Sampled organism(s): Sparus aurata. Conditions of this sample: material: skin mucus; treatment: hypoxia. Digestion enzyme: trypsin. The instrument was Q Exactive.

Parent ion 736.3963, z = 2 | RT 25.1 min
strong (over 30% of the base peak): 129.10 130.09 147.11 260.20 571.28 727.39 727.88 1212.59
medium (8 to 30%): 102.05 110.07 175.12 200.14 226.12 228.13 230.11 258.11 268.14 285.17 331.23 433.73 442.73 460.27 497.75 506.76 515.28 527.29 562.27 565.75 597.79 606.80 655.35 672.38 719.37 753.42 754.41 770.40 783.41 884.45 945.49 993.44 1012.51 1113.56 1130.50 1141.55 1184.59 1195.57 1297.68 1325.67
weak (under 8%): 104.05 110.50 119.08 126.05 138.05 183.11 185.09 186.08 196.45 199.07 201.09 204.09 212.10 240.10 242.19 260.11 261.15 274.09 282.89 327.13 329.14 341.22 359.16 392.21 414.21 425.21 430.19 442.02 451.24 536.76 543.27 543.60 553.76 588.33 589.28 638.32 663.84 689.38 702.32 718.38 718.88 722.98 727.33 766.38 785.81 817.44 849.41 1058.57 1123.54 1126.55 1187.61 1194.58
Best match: QREIQQTQEALK
Confidence: very high
Alternative assignments: n/a
Observed mass: 1470.778 Da
Fragment annotation:
727.88 p-NH3 2+
147.11 y1
129.10 y1-H2O
727.39 p-H2O 2+
1212.59 b10
260.20 y2
130.09 y1-NH3
571.28 b9 2+
1141.55 b9
331.23 y3
655.35 b5
783.41 b6
1325.67 b11
562.27 b9-H2O 2+
506.76 b8 2+
597.79 b10-H2O 2+
884.45 b7
1297.68 a11
527.29 b4
102.05 immonium E
1012.51 b8
258.11 internal QE
1184.59 a10
433.73 b7-H2O 2+
606.80 b10 2+
460.27 y4
1113.56 a9
1195.57 b10-NH3
230.11 internal QT
442.73 b7 2+
268.14 b2-NH3
945.49 y8
285.17 b2
497.75 b8-H2O 2+
329.14 internal QEA
212.10 internal QT-H2O
242.19 y2-H2O
1194.58 b10-H2O
1123.54 b9-H2O
1187.61 y10
240.10 internal QE-H2O
766.38 b6-NH3
588.33 y5
359.16 internal TQE
689.38 y6
430.19 internal TQEA
392.21 b6 2+
201.09 internal EA
414.21 b3
817.44 y7
638.32 b5-NH3
663.84 y11-NH3 2+
1058.57 y9